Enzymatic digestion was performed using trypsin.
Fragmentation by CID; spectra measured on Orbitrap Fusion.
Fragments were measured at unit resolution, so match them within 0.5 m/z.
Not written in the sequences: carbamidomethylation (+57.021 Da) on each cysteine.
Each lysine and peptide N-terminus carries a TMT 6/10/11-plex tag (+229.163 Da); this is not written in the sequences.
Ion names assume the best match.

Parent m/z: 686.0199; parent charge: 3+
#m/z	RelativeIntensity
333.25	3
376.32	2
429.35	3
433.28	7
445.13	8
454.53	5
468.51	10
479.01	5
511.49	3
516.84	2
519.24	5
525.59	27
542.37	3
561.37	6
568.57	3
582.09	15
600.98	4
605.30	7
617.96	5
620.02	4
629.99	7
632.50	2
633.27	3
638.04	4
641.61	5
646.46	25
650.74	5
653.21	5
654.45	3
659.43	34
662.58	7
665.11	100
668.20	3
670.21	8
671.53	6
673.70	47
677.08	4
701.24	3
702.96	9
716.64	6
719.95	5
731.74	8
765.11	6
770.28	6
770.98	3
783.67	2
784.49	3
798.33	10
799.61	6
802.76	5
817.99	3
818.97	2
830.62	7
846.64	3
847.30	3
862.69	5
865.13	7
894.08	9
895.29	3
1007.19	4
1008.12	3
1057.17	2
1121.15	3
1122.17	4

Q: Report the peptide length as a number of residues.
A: 16 residues long.

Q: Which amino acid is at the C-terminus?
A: Arginine, written R.

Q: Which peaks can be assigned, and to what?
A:
* 525.59 = b7(2+)
* 646.46 = b9(2+)
* 582.09 = b8(2+)
* 798.33 = b5
* 468.51 = b6(2+)
* 894.08 = y8
* 670.21 = b4
* 765.11 = y7
* 1007.19 = y9
* 1008.12 = y9 13C

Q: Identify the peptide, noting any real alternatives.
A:
  AQLQQHNLEM(ox)VGEGTR: 0.99

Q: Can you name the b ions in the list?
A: b4, b5, b6, b7, b8 and b9.